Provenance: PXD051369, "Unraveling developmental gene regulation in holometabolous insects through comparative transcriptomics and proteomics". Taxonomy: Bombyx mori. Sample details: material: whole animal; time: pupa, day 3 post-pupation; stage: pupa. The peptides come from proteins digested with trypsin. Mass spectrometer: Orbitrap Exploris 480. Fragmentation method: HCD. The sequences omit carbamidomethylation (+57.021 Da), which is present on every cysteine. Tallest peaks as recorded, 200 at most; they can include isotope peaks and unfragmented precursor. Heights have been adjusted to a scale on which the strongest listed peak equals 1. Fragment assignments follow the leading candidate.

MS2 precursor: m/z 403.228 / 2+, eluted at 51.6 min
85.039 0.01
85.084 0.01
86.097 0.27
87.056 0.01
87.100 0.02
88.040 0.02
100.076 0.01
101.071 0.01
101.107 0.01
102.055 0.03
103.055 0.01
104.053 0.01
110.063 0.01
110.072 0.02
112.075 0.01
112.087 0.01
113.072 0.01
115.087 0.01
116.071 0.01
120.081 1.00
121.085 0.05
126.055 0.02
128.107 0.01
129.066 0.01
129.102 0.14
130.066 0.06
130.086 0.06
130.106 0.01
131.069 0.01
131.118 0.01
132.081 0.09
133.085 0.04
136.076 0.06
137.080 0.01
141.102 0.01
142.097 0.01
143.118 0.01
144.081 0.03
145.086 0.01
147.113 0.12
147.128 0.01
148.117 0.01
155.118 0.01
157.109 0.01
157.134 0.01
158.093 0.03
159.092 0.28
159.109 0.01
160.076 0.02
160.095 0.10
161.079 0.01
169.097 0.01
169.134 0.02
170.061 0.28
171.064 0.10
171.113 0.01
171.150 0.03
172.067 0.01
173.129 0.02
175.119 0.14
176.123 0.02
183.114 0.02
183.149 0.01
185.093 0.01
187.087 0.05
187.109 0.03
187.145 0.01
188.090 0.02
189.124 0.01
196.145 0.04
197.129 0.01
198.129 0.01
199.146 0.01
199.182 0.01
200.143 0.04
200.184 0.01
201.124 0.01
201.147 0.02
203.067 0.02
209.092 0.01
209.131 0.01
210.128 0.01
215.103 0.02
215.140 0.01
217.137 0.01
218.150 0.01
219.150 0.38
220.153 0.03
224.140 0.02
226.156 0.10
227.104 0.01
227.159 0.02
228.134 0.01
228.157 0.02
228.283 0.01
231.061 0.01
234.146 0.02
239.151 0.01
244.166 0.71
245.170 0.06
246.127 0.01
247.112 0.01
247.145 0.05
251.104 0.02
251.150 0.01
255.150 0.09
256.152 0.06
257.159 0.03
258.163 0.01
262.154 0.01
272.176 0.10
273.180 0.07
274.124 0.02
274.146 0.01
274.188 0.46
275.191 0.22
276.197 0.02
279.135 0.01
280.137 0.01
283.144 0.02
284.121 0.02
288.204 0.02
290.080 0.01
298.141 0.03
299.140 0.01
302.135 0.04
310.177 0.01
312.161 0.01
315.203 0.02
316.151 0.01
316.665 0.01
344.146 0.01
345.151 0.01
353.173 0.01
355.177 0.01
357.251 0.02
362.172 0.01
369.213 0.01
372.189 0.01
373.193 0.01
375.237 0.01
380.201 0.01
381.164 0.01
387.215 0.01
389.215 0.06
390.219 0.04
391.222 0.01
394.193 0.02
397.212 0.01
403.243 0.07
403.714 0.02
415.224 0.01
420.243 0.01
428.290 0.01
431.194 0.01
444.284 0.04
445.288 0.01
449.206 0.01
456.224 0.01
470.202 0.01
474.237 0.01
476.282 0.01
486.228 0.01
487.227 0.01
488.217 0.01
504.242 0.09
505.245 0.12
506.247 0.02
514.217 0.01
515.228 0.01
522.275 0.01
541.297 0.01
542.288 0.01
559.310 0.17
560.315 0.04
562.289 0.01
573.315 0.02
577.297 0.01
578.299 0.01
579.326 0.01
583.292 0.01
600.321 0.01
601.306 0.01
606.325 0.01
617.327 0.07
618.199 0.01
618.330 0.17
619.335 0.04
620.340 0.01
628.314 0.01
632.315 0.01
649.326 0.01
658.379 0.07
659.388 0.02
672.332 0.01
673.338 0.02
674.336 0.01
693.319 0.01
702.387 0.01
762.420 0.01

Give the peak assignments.
147.113 y1 | 244.166 y2 | 357.251 y3 | 444.284 y4 | 559.310 y5 | 658.379 y6 | 247.145 b2 | 362.172 b3 | 449.206 b4 | 562.289 b5 | 129.102 y1-H2O | 130.086 y1-NH3 | 226.156 y2-H2O | 541.297 y5-H2O | 542.288 y5-NH3 | 431.194 b4-H2O | 219.150 a2 | 173.129 SI-CO internal | 183.114 SI-H2O internal | 187.109 VD-CO internal | 201.124 SI internal | 203.067 DS internal | 215.103 VD internal | 298.141 DSI-H2O internal | 302.135 VDS internal | 316.151 DSI internal | 86.097 imm L/I | 88.040 imm D | 101.107 imm K | 120.081 imm F | 87.100 imm L/I+i | 121.085 imm F+i | 130.106 y1-H2O+i | 148.117 y1+i | 220.153 a2+i | 227.159 y2-H2O+i | 245.170 y2+i | 445.288 y4+i | 560.315 y5+i

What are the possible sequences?
1. FVDSIPK: near certain

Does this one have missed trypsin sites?
The peptide contains none.

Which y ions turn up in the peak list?
y1, y2, y3, y4, y5 and y6.

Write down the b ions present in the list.
b2, b3, b4 and b5.